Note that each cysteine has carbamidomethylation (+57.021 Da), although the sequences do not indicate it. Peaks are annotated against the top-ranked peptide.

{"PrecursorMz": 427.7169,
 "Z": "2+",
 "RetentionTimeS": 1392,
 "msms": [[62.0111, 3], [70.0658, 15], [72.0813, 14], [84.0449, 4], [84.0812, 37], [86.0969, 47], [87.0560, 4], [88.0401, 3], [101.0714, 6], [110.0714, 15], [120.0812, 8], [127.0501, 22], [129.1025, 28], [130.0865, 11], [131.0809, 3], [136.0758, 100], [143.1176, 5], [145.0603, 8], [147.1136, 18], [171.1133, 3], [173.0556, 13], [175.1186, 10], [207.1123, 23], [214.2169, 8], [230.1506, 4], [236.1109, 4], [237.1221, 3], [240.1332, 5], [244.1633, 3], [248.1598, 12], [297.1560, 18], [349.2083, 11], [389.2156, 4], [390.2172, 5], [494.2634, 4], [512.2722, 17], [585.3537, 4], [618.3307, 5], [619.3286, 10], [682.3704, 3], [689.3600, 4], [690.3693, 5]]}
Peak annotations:
ion	m/z
y1+	147.11
y2+	248.16
y3+	349.21
y4+	512.27
y6+	682.37
b2+	173.06
y1-H2O+	129.10
y1-NH3+	130.09
y2-H2O+	230.15
y4-H2O+	494.26
a2+	145.06
internal-GL-CO	143.12
internal-GL	171.11
K-NH3 immonium	84.08
L/I immonium	86.10
D immonium	88.04
Y immonium	136.08
Plausible peptides:
#1 GDGLYTTK (99%)
Modifications: none; Monoisotopic mass: 853.4181 Da; Precursor error: +1.3 ppm; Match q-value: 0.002; Source protein: Uncharacterized protein (DPMN_031694, A0A9D4RJK0); Measured neutral mass: 853.419 Da; Order not fixed by the main ion series: G1-D2, G3-L4

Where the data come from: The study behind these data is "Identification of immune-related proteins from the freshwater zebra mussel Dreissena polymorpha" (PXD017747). Origin (species): Dreissena polymorpha. Digestion enzyme: trypsin. Data were collected on Q Exactive HF.